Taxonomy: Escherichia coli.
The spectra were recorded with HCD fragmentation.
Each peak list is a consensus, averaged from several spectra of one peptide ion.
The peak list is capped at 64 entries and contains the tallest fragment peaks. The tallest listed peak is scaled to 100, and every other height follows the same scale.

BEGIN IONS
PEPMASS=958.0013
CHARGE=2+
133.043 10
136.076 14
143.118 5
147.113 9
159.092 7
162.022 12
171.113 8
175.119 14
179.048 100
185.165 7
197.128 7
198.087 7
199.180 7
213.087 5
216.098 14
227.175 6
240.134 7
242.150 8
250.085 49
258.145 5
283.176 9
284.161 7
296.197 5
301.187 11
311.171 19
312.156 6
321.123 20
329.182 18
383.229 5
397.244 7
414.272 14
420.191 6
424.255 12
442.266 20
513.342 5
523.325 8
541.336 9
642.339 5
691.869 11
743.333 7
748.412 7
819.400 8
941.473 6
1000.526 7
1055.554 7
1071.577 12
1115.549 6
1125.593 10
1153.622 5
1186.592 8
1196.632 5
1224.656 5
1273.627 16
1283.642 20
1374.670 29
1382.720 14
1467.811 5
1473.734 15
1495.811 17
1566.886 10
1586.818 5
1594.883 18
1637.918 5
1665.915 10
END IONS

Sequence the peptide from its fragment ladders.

The precursor m/z of 958.0013 at charge 2+ translates to a neutral mass of 1913.988 Da.

y ions read from the C-terminal end; the starting point is water plus a proton (19.018):
y(n) 179.048: +160.030 = a gap that fits C + G (order open)
y(n) 250.085: +71.037 = A
y(n) 321.123: +71.038 = A
y(n) 420.191: +99.068 = V
y(n) 1000.526: +580.335 = a gap, left open
y(n) 1115.549: +115.023 = D
y(n) 1186.592: +71.043 = A
y(n) 1273.627: +87.035 = S
y(n) 1374.670: +101.043 = T
y(n) 1473.734: +99.064 = V
y(n) 1586.818: +113.084 = L/I
From the last y ion to the intact peptide (MH+): 328.18 = a gap, left open

b series from the N-terminal end, starting value H+ (1.007):
b(n) 216.098: +215.091 = a gap that fits N + T, or Q + S (order open)
b(n) 329.182: +113.084 = L/I
b(n) 442.266: +113.084 = L/I
b(n) 541.336: +99.070 = V
b(n) 1071.577: +530.241 = a gap, left open
b(n) 1382.720: +311.143 = a gap, left open
b(n) 1495.811: +113.091 = L/I
b(n) 1594.883: +99.072 = V
b(n) 1665.915: +71.032 = A
Taking water and the last b ion from MH+ leaves 231.07 = a gap that fits C + Q (order open)

b 1071.577 plus y 1000.526 differs from the neutral mass plus two protons by 156.10 = R

Result: [215.091 Da]LLVTSADR[311.143 Da]LVAA[160.030 Da], incomplete where a mass is shown. L = Leu or Ile.

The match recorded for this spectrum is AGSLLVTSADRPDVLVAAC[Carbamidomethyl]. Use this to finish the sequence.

The gap of 215.091 is AGS, calculated 215.091.
The gap of 311.143 is PDV, calculated 311.148.
The gap of 160.030 is C[Carbamidomethyl], calculated 160.031.
The whole peptide comes to 1913.988 Da, against 1913.988 measured.

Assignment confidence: 99%
Interpreted peaks: 179.048 -> y1; 250.085 -> y2; 321.123 -> y3; 420.191 -> y4; 1000.526 -> y9; 1115.549 -> y10; 1186.592 -> y11; 1273.627 -> y12; 1374.670 -> y13; 1473.734 -> y14; 1586.818 -> y15; 216.098 -> b3; 329.182 -> b4; 442.266 -> b5; 541.336 -> b6; 1071.577 -> b11; 642.339 -> b13^2; 1382.720 -> b14; 691.869 -> b14^2; 1495.811 -> b15; 748.412 -> b15^2; 1594.883 -> b16; 1665.915 -> b17; 198.087 -> b3-H2O; 311.171 -> b4-H2O; 424.255 -> b5-H2O; 523.325 -> b6-H2O; 301.187 -> a4; 414.272 -> a5; 513.342 -> a6; 1467.811 -> a15; 1566.886 -> a16; 1637.918 -> a17; 143.118 -> int VA-CO; 171.113 -> int VA; 199.180 -> int LL-CO; 213.087 -> int PD; 227.175 -> int LL; 240.134 -> int GSL-H2O; 242.150 -> int VAA; 258.145 -> int GSL; 312.156 -> int PDV; 133.043 -> immonium C(cam)